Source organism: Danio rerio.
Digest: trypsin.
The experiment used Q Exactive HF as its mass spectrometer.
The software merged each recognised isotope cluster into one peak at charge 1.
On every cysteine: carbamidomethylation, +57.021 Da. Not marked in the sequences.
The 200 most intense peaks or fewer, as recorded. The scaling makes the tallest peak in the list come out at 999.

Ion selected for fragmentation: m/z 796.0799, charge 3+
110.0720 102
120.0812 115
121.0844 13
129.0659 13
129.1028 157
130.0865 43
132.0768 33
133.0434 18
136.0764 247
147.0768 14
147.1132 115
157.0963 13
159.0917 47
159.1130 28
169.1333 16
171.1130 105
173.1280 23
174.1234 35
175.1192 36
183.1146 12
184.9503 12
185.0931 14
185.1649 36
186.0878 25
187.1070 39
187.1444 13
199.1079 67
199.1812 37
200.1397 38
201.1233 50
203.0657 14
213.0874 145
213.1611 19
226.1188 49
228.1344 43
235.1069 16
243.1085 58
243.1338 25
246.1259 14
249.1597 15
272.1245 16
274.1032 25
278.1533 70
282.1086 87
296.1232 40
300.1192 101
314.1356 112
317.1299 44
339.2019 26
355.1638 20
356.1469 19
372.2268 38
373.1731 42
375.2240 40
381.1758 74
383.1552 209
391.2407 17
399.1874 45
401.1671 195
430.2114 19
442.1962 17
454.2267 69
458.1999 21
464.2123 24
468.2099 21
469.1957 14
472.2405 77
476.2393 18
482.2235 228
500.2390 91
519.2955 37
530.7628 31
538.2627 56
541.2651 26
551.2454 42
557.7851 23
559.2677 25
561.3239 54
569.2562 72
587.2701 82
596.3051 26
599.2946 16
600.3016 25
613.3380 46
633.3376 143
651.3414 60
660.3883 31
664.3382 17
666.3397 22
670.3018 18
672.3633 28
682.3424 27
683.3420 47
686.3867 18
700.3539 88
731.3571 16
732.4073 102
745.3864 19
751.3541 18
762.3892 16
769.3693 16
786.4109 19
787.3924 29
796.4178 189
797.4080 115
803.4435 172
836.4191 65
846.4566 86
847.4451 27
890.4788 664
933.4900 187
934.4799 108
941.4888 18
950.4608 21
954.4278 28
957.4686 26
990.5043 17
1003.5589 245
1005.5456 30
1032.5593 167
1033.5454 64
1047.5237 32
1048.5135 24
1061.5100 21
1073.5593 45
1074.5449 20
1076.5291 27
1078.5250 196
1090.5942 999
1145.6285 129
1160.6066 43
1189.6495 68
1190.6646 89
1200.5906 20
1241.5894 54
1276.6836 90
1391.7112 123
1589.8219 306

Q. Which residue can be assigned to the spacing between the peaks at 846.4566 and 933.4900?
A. Between the peaks lies a gap of 87.0334, matching serine (S), for which the residue mass is 87.0320.

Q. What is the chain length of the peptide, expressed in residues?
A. The peptide is 22 residues long.

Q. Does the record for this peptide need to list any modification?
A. Modifications to report: none.

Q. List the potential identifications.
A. GTIHELGQNQYLVSGEVSVLDK
Match confidence: 99%

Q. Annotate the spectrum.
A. imm Y 136.08, b10 1078.53, y9 933.49, y10 1032.56, y1-H2O 129.10, b6-H2O 633.34, y11 1145.63, y1 147.11, imm H 110.07, y8 846.46, b8 836.42, b6 651.34, b5 538.26, y5 561.32, b11 1241.59, y1-NH3 130.09, int VSGE 373.17, y3 375.22, b10-H2O++ 530.76, y6 660.39, int SGE 274.10, b10-NH3 1061.51, b9 950.46, b14-NH3++ 762.39

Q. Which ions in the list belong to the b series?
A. b5, b6, b8, b9, b10 and b11.

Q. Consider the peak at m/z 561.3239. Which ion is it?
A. Ion: y5. m/z: 561.3239. Corresponds to the last 5 residues (SVLDK), charge 1+.